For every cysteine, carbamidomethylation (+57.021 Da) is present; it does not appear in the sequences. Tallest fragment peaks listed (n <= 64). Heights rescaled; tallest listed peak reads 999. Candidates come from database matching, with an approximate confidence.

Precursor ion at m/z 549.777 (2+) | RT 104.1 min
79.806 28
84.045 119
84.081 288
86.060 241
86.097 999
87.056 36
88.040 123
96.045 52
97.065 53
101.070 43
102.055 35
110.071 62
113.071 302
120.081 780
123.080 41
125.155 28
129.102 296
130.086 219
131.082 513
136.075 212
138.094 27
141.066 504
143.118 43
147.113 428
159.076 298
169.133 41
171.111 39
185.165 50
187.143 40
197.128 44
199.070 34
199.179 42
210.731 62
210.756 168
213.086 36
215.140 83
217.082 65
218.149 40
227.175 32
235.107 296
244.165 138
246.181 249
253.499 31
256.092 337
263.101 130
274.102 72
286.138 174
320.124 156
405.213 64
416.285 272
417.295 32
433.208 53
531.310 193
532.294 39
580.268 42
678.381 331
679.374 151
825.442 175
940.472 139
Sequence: GTDFFDGIVK (50%) or GTDFFDGLVK (50%)
Observed mass: 1097.539 Da
Labelled peaks for the leading candidate: 84.08 is immonium K-NH3 | 86.10 is immonium L/I | 88.04 is immonium D | 120.08 is immonium F | 129.10 is y1-H2O | 130.09 is y1-NH3 | 131.08 is a2 | 141.07 is b2-H2O | 143.12 is int GI-CO | 147.11 is y1 | 159.08 is b2 | 171.11 is int GI | 199.07 is int TD-H2O | 217.08 is int TD | 235.11 is int DF-CO | 246.18 is y2 | 256.09 is b3-H2O | 263.10 is int DF | 274.10 is b3 | 286.14 is int DGI | 320.12 is int FDG | 416.29 is y4 | 433.21 is int FDGI | 531.31 is y5 | 678.38 is y6 | 825.44 is y7 | 940.47 is y8

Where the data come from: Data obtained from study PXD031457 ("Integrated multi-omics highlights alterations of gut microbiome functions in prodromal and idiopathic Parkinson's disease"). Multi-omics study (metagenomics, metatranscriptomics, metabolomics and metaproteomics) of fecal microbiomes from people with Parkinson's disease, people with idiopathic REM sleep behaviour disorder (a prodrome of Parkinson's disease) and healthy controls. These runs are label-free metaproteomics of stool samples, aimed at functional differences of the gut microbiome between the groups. Fecal proteins reduced (DTT), alkylated (iodoacetamide), SP3 bead clean-up, trypsin digestion, two peptide elution fractions; nanoLC on Acclaim PepMap C18 coupled via TriVersa NanoMate to Q Exactive HF, full MS 350-1550 m/z at 120,000 resolution, label-free. Sample details: organism: human gut metagenome; material: feces; clinical group: idiopathic REM sleep behaviour disorder. Cleaved with trypsin. Instrument | Q Exactive HF.